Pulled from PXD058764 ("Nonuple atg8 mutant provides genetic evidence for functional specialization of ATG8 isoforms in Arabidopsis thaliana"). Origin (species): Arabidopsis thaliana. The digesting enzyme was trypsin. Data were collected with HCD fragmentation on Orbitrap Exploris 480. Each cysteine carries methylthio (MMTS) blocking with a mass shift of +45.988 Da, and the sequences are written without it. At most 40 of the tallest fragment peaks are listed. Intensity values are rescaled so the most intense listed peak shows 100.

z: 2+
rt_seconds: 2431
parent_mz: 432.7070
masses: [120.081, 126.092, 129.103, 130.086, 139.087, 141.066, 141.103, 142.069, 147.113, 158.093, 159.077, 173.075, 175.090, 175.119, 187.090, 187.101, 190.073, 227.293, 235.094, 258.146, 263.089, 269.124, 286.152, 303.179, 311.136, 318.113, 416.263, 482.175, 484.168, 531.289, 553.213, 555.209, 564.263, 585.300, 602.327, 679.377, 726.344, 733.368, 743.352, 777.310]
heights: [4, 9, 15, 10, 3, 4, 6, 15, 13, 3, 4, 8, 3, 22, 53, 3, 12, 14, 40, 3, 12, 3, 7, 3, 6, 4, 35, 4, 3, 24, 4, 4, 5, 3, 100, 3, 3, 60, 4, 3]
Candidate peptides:
1) MMADIQR, secure
Modifications: none; Elemental formula: C34H61N11O11S2; Calculated monoisotopic mass: 863.3993 Da; Neutral mass: 863.399 Da
Labelled peaks: y1-NH3 158.09, y1 175.12, a2 235.09, b2 263.09, y2-NH3 286.15, y2 303.18, internal-MAD 318.11, y3 416.26, y4 531.29, y5-NH3 585.30, y5 602.33, y6 733.37